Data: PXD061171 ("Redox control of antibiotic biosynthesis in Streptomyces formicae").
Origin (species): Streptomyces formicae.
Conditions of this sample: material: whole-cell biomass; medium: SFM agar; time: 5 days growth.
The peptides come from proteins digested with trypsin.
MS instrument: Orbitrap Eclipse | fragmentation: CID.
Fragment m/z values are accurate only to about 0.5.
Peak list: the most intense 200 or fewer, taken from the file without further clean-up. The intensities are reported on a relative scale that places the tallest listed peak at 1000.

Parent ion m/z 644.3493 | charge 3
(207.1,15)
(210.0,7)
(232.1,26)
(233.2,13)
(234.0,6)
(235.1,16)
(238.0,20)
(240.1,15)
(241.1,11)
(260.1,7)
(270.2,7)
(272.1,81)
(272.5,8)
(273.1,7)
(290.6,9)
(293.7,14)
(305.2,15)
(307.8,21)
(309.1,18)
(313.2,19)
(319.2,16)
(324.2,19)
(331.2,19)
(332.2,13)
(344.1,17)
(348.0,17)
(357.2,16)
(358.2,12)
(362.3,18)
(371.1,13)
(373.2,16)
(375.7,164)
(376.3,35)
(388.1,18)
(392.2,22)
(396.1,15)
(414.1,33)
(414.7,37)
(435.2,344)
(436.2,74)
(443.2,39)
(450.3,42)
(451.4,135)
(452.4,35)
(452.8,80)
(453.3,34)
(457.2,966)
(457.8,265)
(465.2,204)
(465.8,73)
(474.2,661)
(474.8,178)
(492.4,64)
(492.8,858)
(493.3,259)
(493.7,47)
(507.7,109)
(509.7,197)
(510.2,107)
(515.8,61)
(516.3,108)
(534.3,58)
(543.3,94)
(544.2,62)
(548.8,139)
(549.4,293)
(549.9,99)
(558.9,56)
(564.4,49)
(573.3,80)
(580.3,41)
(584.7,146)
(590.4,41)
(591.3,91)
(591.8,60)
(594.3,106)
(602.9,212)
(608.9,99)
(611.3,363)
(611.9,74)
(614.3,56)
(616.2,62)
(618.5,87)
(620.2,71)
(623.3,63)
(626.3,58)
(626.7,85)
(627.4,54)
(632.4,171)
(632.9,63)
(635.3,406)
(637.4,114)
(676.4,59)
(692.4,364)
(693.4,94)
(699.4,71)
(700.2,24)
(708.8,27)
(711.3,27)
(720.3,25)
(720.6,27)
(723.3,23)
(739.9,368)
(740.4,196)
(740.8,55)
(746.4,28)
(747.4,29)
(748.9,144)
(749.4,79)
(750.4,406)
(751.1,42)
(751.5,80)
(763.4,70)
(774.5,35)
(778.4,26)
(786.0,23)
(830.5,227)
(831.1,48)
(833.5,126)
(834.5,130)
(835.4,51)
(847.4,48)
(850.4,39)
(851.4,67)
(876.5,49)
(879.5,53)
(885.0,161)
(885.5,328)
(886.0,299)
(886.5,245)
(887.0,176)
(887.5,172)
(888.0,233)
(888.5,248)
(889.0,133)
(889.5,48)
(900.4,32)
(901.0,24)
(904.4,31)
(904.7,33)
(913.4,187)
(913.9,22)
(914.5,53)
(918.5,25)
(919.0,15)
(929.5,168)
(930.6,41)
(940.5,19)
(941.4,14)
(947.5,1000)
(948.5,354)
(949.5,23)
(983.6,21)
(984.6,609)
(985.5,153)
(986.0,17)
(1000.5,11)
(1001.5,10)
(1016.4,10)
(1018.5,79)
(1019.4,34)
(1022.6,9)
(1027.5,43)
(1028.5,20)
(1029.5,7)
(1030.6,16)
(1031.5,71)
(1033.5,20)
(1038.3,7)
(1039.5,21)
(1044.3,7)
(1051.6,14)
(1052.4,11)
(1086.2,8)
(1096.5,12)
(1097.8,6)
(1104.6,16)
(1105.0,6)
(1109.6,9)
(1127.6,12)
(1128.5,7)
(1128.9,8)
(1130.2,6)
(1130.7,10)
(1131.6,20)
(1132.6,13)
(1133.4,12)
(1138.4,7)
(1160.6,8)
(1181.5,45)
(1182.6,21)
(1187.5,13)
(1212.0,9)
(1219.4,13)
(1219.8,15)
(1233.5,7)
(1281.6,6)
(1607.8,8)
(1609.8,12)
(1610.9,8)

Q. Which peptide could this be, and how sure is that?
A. [+304.2071]-FQGLYAPSAGTVYPR (confident, 99%)

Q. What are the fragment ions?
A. 947.5 = y9; 457.2 = b5++; 492.8 = b6++; 474.2 = y9++; 984.6 = b6; 635.3 = y5; 750.4 = b4; 692.4 = y6; 611.3 = b9-H2O++; 948.5 = y9 iso1; 435.2 = y3; 885.5 = a5; 830.5 = b13++; 465.2 = y9-H2O++; 509.7 = y10++; 913.4 = b5; 929.5 = y9-H2O; 985.5 = b6 iso1; 584.7 = b8++; 748.9 = b12++; 637.4 = b3; 516.3 = y4-H2O; 693.4 = y6 iso1; 591.3 = y11++; 272.1 = y2; 1018.5 = y10; 436.2 = y3 iso1; 699.4 = b11++; 763.4 = y7; 676.4 = y13++; 534.3 = y4; 1181.5 = y11; 930.6 = y9-H2O iso1; 580.3 = b2; 850.4 = y8; 1019.4 = y10 iso1; 746.4 = y7-NH3; 1182.6 = y11 iso1

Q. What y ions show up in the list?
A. y2, y3, y4, y5, y6, y7, y8, y9, y10, y11 and y13.

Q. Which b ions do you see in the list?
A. b2, b3, b4, b5, b6, b8, b11, b12 and b13.

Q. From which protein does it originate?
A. Transcriptional regulator, PadR family (KY5_5407c, A0A291QG53), residues 36 to 50; number of other genes with the same peptide: 1.